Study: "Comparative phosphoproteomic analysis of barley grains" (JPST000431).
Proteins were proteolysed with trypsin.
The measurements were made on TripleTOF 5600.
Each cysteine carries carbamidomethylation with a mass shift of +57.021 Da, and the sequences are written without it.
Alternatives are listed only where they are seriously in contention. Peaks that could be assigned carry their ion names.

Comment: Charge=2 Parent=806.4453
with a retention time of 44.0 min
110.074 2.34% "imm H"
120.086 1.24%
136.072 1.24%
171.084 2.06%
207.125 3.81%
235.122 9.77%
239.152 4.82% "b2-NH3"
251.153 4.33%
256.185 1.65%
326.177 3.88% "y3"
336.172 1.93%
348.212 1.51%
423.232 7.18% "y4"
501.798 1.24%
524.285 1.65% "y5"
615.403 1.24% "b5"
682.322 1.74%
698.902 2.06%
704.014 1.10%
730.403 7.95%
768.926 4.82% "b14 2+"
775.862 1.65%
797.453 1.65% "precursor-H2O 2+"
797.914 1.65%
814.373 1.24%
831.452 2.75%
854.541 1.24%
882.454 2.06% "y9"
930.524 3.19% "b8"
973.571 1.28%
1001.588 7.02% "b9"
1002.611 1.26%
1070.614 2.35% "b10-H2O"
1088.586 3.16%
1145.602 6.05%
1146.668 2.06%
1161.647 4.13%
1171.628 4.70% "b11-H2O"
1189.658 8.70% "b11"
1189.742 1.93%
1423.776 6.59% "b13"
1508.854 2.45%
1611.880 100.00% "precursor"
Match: VRIFVDTVASTPHIG - 99%
Chemical formula: C73H118N20O21 | Intensity explained: 69% | Cleavages seen: 9 of 14 | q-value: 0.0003 | Measured neutral mass: 1610.876 Da | Residues whose order the peaks leave open: V1-V5, T7-V8